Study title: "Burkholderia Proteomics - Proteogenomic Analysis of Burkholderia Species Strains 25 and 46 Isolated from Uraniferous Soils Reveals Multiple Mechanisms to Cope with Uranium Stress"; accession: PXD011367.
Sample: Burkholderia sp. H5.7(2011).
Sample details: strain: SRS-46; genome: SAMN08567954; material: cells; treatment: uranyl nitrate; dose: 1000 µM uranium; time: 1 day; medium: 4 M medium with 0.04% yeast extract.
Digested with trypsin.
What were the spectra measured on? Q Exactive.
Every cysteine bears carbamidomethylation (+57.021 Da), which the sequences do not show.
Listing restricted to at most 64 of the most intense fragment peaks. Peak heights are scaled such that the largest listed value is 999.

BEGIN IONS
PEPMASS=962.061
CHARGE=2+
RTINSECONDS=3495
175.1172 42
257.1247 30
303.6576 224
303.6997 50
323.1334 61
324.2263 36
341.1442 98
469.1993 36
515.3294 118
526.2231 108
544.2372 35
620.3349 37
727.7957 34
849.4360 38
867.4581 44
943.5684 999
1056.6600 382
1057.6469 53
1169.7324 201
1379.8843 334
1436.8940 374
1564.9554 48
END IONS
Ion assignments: 175.1172 (y1 +R) | 515.3294 (y5) | 943.5684 (y9) | 1056.6600 (y10 +I) | 1169.7324 (y11 +L) | 1379.8843 (y13 +PL) | 1436.8940 (y14 +G) | 1564.9554 (y15 +Q) | 544.2372 (b5) | 867.4581 (b8 +PLL) | 341.1442 (b3-H2O) | 469.1993 (b4-H2O) | 526.2231 (b5-H2O) | 849.4360 (b8-H2O) | 257.1247 (internal QQ) | 324.2263 (internal PLL)
Call: ETQQGPLLIPFAIGLIGR
Probability correct: 90%
Chemical formula: C89H147N23O24; Monoisotopic mass: 1922.0989 Da; Intensity explained: 86%; Observed mass: 1922.107 Da